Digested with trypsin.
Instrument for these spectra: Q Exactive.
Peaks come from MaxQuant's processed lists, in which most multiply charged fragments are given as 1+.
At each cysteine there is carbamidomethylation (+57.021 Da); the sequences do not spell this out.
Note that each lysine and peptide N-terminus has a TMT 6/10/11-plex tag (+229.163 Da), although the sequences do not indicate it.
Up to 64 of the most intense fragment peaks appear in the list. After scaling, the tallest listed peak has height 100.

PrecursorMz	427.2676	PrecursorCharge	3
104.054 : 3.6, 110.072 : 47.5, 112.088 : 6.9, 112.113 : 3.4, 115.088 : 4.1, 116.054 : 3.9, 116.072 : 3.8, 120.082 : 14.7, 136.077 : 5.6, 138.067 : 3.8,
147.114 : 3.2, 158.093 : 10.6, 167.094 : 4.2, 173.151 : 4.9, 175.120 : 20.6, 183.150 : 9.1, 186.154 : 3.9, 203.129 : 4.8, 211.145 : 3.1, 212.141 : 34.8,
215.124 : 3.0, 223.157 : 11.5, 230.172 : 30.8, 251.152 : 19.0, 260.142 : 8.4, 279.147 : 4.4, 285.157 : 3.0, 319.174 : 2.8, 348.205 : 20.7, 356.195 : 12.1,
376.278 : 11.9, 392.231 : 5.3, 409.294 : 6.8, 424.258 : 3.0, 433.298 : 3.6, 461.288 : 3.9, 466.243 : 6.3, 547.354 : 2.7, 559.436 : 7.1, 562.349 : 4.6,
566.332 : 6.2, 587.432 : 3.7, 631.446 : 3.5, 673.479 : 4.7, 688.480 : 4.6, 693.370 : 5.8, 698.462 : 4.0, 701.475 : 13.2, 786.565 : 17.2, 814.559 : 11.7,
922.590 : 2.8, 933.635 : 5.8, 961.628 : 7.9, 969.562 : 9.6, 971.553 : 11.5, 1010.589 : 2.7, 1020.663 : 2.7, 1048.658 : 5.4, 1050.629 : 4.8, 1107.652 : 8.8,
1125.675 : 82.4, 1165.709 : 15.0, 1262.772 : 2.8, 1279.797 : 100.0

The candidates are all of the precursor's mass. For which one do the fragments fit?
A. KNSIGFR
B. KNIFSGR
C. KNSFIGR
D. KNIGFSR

B
Number of matched b and y ions: 4 for A, 9 for B, 5 for C and 6 for D.

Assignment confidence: confident
Fragment ions: {"1279.797": "parent", "230.172": "intact tag", "175.120": "y1", "786.565": "a3", "120.082": "F immonium", "701.475": "b2", "814.559": "b3", "158.093": "y1-NH3", "961.628": "b4", "559.436": "a1", "112.088": "R-NH3 immonium", "466.243": "y4", "933.635": "a4", "693.370": "y6", "1048.658": "b5", "673.479": "a2", "587.432": "b1", "319.174": "y3", "1020.663": "a5"}